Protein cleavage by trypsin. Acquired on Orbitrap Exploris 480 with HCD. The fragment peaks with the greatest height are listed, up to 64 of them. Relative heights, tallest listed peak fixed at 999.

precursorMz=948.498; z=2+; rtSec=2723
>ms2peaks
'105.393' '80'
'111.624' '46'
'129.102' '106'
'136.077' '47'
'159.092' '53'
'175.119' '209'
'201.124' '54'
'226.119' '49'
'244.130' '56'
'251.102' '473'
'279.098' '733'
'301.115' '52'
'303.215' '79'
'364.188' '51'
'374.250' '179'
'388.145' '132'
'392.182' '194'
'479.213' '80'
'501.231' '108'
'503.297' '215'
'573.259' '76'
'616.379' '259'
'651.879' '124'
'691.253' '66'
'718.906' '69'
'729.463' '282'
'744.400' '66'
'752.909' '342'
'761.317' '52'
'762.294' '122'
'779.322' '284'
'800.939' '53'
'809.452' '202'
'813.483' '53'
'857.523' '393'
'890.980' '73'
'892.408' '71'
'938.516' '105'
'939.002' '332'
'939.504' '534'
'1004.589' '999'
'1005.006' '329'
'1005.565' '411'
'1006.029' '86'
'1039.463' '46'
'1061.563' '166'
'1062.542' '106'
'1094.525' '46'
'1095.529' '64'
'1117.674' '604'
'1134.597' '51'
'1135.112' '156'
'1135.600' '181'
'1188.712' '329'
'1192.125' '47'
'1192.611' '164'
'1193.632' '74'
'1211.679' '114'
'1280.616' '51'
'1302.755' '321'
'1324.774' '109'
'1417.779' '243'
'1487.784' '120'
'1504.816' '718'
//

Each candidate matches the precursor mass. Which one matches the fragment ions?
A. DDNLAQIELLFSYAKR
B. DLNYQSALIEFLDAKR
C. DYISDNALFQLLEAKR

Option C: DYISDNALFQLLEAKR. A count of matched b and y ions gives 4 for A, 4 for B and 23 for C.

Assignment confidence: confident, 99%
Annotated peaks: 136.08 Imm-Y, 175.12 y1, 201.12 int IS, 251.10 a2, 279.10 b2, 301.12 int DNA, 303.22 y2, 364.19 a3, 374.25 y3, 388.15 int SDNA, 392.18 b3, 479.21 b4, 503.30 y4, 616.38 y5, 651.88 y11(2+), 691.25 b6-17, 729.46 y6, 744.40 y13-17(2+), 752.91 y13(2+), 761.32 b7-18, 762.29 b7-17, 779.32 b7, 800.94 y14-17(2+), 809.45 y14(2+), 857.52 y7, 890.98 y15(2+), 892.41 b8, 1004.59 y8, 1117.67 y9, 1188.71 y10, 1280.62 b11, 1302.76 y11, 1417.78 y12, 1487.78 y13-17, 1504.82 y13